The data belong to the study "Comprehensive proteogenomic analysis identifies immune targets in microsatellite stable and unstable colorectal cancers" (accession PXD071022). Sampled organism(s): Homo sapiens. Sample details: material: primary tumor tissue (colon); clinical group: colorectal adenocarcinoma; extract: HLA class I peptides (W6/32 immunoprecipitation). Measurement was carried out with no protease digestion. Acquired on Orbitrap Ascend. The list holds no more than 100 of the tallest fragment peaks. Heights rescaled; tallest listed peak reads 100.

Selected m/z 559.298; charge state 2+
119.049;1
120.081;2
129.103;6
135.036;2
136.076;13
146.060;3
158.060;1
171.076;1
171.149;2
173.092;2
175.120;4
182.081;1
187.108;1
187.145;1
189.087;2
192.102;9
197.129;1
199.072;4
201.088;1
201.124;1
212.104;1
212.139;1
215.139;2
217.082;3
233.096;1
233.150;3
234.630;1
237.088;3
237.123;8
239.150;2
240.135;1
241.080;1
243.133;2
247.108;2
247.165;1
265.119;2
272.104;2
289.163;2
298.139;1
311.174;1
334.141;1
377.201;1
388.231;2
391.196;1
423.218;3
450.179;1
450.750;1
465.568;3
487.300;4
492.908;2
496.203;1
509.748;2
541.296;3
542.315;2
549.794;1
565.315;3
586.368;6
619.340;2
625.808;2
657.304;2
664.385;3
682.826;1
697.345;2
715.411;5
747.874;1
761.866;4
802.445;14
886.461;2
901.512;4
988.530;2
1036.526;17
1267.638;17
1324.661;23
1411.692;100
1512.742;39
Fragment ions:
ion	m/z
y1	175.120
y2	289.163
y3	388.231
y4	487.300
y5	586.368
y6	715.411
y7	802.445
y8	901.512
b2	217.082
b2-H2O	199.072
b3-H2O	298.139
a2	189.087
Call: ESVSEVVVNR [90%]
Share of listed intensity explained: 14%
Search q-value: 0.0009
Source protein: DNA-directed RNA polymerase, mitochondrial (POLRMT, O00411)
Residues: 76-85
Organism: Homo sapiens
Measured neutral mass: 1116.581 Da